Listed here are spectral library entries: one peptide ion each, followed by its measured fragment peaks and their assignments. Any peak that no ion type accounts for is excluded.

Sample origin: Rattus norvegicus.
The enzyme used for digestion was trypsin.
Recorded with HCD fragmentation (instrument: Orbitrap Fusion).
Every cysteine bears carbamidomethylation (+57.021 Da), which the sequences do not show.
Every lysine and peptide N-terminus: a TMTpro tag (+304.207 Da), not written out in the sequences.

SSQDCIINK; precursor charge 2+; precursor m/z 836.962
305.2141 → 0.794 (tag ion)
392.2458 → 0.542 (b1)
451.3200 → 0.735 (y1)
461.2673 → 0.098 (b2-H2O)
479.2782 → 0.158 (b2)
548.3368 → 0.105 (y2-NH3)
565.3629 → 0.744 (y2)
589.3246 → 0.114 (b3-H2O)
607.3362 → 0.109 (b3)
678.4466 → 0.544 (y3)
722.3638 → 1.000 (b4)
791.5315 → 0.101 (y4)
854.3989 → 0.113 (a5)
882.3942 → 0.703 (b5)
951.5623 → 0.157 (y5)
967.4823 → 0.257 (a6)
995.4779 → 0.593 (b6)
1108.5616 → 0.282 (b7)
1222.6047 → 0.103 (b8)
Reliability: firm

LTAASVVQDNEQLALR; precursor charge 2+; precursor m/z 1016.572
158.0923 → 0.095 (y1-NH3)
175.1189 → 0.410 (y1)
244.0928 → 0.097 (internal QD)
288.2028 → 0.061 (y2)
305.2140 → 0.498 (tag ion)
359.2394 → 0.081 (y3)
372.1512 → 0.071 (internal NEQ)
390.3030 → 0.517 (a1)
418.2979 → 0.804 (b1)
472.3237 → 0.092 (y4)
491.3500 → 0.073 (a2)
501.3357 → 0.105 (b2-H2O)
519.3454 → 0.394 (b2)
572.3729 → 0.112 (b3-H2O)
590.3831 → 0.339 (b3)
600.3821 → 0.279 (y5)
661.4199 → 0.244 (b4)
729.4250 → 0.071 (y6)
730.4410 → 0.215 (b5-H2O)
748.4517 → 0.232 (b5)
826.4407 → 0.086 (y7-NH3)
829.5095 → 0.186 (b6-H2O)
843.4679 → 1.000 (y7)
847.5179 → 0.088 (b6)
946.5892 → 0.159 (b7)
958.4925 → 0.081 (y8)
1086.5521 → 0.116 (y9)
1185.6207 → 0.167 (y10)
1284.6879 → 0.066 (y11)
1371.7223 → 0.218 (y12)
1442.7545 → 0.139 (y13)
1513.7885 → 0.140 (y14)
1614.8402 → 0.221 (y15)
Reliability: firm